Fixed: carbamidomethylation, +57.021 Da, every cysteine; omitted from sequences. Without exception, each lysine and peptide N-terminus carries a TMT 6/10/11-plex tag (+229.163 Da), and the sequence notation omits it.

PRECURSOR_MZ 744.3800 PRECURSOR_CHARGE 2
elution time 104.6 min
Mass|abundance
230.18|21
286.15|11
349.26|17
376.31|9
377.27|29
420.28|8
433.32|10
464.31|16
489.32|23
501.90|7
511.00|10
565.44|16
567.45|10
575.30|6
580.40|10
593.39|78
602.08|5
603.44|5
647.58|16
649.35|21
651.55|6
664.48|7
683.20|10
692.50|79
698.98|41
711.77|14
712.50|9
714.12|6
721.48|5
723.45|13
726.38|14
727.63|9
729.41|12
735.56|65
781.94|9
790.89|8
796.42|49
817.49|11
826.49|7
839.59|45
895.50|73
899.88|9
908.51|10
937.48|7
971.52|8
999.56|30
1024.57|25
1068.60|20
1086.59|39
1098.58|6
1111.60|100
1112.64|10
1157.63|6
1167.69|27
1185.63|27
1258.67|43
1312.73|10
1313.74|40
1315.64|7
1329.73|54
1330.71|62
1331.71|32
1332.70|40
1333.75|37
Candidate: FSEVFCSVQR, probability 0.99
Modifications: only the fixed ones
Formula: C63[13C]4H103N16[15N]O19S
Precursor mass error: +0.9 ppm
Matched intensity: 59%
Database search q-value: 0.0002
Protein: E3 ubiquitin-protein ligase RNF213 (RNF213, Q63HN8)
Location: 1609-1618
Neutral mass: 1486.745 Da
Order not fixed by the main ion series: none
Marked peaks: 286.15 -> y2-NH3, 349.26 -> a1, 377.27 -> b1, 464.31 -> b2, 489.32 -> y4, 565.44 -> a3, 575.30 -> b3-H2O, 593.39 -> b3, 649.35 -> y5, 664.48 -> a4, 692.50 -> b4, 735.56 -> precursor-H2O(2+), 796.42 -> y6, 839.59 -> b5, 895.50 -> y7, 971.52 -> a6, 999.56 -> b6, 1024.57 -> y8, 1068.60 -> b7-H2O, 1086.59 -> b7, 1111.60 -> y9, 1112.64 -> y9+i, 1157.63 -> a8, 1167.69 -> b8-H2O, 1185.63 -> b8, 1313.74 -> b9

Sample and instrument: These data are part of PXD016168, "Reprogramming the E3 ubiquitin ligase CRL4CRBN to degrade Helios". This one is from Homo sapiens. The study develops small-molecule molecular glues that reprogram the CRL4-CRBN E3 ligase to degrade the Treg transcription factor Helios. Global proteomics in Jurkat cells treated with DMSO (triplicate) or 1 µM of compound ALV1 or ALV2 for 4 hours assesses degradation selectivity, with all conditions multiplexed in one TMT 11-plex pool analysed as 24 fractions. Experimental condition: run type: fraction series; strain: Jurkat; material: cells; health: T-cell acute lymphoblastic leukemia cell line; time: 4 hours; tmt channels: vehicle (DMSO) x3, ALV1 1 µM, ALV2 1 µM; fraction: 16. The digest was prepared with trypsin. The spectra come from Orbitrap Fusion Lumos, and fragmentation was by CID. Fragment tolerance: 0.5 m/z.